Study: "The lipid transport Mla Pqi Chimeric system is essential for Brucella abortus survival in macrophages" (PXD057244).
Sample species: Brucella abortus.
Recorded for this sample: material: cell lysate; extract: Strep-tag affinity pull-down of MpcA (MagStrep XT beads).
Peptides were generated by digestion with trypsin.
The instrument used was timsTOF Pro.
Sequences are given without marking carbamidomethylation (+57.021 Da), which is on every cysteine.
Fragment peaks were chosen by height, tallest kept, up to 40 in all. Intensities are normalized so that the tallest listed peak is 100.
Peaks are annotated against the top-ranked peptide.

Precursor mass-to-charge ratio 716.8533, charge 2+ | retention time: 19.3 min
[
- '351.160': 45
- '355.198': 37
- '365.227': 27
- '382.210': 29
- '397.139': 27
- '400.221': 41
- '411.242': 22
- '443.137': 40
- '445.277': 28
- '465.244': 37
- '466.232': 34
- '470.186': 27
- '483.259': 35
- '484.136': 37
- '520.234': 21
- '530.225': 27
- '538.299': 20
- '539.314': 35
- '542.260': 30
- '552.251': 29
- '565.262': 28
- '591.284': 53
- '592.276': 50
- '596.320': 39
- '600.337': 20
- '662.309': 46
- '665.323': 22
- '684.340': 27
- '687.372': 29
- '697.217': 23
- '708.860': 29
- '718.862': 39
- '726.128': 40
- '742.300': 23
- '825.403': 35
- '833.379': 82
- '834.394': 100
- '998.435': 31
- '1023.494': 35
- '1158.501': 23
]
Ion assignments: 382.21 (b4-18), 400.22 (b4), 483.26 (b5-18), 520.23 (y4), 565.26 (y11-18^2+), 591.28 (y5), 600.34 (b6), 662.31 (y6), 825.40 (b9-17), 833.38 (y8)
What it could be:
1. TALNTVGNAAESER (confidence 0.90)
Mods: none; Molecular formula: C57H97N19O24; Calculated monoisotopic mass: 1431.6954 Da; Matched intensity: 28%; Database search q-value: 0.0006; Measured neutral mass: 1431.692 Da; Residues the ladder does not order: T1-N4, T5-V6, G7-N8, E11-R14